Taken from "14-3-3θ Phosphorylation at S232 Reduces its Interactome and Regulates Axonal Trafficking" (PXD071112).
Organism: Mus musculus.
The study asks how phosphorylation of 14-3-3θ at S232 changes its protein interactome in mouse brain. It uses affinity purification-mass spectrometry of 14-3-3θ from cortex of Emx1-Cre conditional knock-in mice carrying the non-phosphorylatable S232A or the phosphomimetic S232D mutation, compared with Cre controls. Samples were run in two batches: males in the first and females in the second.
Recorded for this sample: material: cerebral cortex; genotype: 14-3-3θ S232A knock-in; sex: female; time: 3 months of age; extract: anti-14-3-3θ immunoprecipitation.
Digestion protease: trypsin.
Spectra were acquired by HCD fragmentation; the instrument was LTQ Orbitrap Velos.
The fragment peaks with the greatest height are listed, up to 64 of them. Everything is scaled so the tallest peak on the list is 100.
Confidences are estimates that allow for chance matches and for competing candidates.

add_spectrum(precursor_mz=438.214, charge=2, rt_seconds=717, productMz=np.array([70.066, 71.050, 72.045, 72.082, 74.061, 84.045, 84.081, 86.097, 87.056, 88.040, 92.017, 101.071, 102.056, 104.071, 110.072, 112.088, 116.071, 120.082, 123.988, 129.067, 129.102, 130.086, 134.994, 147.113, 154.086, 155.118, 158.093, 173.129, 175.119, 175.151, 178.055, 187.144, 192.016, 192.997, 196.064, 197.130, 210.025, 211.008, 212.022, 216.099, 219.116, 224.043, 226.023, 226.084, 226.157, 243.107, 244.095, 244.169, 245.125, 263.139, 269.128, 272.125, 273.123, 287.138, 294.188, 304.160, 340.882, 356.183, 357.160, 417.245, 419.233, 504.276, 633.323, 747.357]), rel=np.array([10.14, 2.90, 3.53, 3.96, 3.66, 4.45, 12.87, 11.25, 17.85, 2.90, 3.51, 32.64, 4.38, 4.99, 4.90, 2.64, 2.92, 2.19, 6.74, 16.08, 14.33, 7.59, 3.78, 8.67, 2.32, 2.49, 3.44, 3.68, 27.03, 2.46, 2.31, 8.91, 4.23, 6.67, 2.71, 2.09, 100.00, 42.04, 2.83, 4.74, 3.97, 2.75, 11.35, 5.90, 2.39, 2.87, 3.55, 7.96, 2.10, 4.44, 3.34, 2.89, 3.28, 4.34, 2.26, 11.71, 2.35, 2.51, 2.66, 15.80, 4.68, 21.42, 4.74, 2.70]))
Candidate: GANESLER
Probability: 99%
Theoretical neutral mass: 874.4145 Da; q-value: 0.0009; Protein match: Alpha-internexin (Ina, P46660); Protein positions: 331-338; Organism: Mus musculus; Precursor neutral mass: 874.413 Da; Residues whose order the peaks leave open: G1-A2
Fragment annotation:
84.05	immonium E-18
86.10	immonium L/I
87.06	immonium N
101.07	a2
102.06	immonium E
112.09	immonium R-17
129.07	b2
158.09	y1-17
175.12	y1
226.08	b3-17
243.11	b3
287.14	y2-17
304.16	y2
417.25	y3
504.28	y4
633.32	y5
747.36	y6